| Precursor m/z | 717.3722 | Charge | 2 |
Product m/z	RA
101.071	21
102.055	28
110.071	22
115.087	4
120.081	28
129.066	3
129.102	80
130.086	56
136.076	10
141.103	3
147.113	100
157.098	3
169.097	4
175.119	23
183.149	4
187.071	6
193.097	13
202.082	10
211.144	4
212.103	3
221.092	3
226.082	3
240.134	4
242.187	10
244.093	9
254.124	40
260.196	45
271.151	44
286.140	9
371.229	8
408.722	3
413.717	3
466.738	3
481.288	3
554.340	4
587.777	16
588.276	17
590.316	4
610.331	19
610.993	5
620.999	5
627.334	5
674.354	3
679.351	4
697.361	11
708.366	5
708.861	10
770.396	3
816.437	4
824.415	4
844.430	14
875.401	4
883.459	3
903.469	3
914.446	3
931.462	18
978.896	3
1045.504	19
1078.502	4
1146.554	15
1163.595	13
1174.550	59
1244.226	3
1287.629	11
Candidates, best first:
  NRPIESFSNEIK (prob. 99%)
Chemical formula: C62H100N18O21
Explained intensity: 80%
Bonds covered: 9 of 11
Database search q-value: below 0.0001
Protein match: Transcriptional regulator, response regulator (VSAL_II0723, B6ERZ3)
Location: 119-130
Order taken from the database: N1-R2, P3-I4
Annotation: y(1) at 147.113 | y(2) at 260.196 | y(5) at 590.316 | y(7) at 824.415 | y(10) at 1163.595 | b(2) at 271.151 | b(4) at 481.288 | b(5) at 610.331 | b(6) at 697.361 | b(7) at 844.430 | b(8) at 931.462 | b(9) at 1045.504 | b(10) at 1174.550 | b(10)^2 at 587.777 | b(11) at 1287.629 | y(1)-H2O at 129.102 | y(1)-NH3 at 130.086 | y(2)-H2O at 242.187 | y(3)-H2O at 371.229 | b(2)-NH3 at 254.124 | b(6)-H2O at 679.351 | b(7)-H2O^2 at 413.717 | a(7) at 816.437 | a(8) at 903.469 | a(10) at 1146.554 | precursor-H2O^2 at 708.366 | precursor-NH3^2 at 708.861 | int(PI-CO) at 183.149 | int(SN) at 202.082 | int(PI) at 211.144 | int(NE-H2O) at 226.082 | int(NE) at 244.093 | imm(E) at 102.055 | imm(F) at 120.081 | b(10)^2 isotope at 588.276

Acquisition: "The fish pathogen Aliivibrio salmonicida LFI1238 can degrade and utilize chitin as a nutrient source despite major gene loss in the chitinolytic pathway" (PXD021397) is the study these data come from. Taxon: Aliivibrio salmonicida LFI1238. Digestion: trypsin. Fragment spectra were generated by HCD and measured on Q Exactive.